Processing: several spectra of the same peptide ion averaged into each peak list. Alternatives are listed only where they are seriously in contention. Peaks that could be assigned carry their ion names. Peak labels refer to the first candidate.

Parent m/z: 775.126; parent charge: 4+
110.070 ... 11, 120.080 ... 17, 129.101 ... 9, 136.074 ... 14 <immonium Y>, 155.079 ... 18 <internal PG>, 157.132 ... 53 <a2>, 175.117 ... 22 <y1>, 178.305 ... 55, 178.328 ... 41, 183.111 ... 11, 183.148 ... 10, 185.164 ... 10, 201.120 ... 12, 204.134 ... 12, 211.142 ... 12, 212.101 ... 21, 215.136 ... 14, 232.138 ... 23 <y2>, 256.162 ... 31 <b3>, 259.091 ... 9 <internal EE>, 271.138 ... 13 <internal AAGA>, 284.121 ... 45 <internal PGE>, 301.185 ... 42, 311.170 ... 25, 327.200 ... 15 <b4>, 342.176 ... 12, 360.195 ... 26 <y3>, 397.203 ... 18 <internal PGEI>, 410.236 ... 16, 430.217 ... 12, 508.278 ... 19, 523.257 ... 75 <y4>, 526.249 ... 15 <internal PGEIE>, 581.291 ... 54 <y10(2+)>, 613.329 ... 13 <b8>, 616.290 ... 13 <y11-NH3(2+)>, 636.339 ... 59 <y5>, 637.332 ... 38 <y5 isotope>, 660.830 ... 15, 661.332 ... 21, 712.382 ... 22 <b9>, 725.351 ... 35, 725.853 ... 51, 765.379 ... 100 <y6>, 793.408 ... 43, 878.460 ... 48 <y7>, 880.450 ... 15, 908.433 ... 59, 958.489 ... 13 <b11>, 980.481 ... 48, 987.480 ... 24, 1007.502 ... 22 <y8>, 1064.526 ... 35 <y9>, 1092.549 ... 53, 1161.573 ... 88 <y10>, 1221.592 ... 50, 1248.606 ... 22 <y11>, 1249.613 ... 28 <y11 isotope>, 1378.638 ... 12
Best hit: AIAAGASAVM(ox)VGSM(ox)LAGTEESPGEIELYQGR (0.99)
Formula: C130H213N35O48S2; Bonds covered: 16 of 30; Protein: Inosine-5'-monophosphate dehydrogenase (guaB, P0ADG7); Protein positions: 350-380; Organism: Escherichia coli

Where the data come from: The specimen is from Escherichia coli. Note that fragmentation was by HCD.